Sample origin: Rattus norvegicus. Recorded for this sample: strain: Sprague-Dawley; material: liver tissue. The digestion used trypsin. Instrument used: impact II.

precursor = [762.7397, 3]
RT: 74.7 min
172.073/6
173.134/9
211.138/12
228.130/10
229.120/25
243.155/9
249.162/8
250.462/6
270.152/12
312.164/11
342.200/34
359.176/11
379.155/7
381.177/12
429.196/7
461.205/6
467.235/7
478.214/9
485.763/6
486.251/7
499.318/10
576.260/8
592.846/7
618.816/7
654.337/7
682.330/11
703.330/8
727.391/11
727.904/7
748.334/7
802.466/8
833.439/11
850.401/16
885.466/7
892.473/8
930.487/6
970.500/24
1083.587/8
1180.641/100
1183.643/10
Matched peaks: 499.318 y5+; 970.500 y9+; 485.763 y9++; 1083.587 y10+ +I; 1180.641 y11+ +P; 727.391 y14++ +SSV; 229.120 b2+ +LD; 342.200 b3+ +L; 833.439 b7+; 703.330 b6-NH3+; 682.330 internal PIGYNH
Putative peptide: LDLYSQISSVPIGYNHPALAK
Probability: 90%
Formula: C105H164N26O31
Theoretical neutral mass: 2285.2056 Da
Matched intensity: 50%
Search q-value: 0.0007
Organism: Rattus norvegicus
Cleavage: one end was not made by the enzyme
Residues the ladder does not order: L1-D2, Y4-I7, S8-V10, G13-H16, P17-K21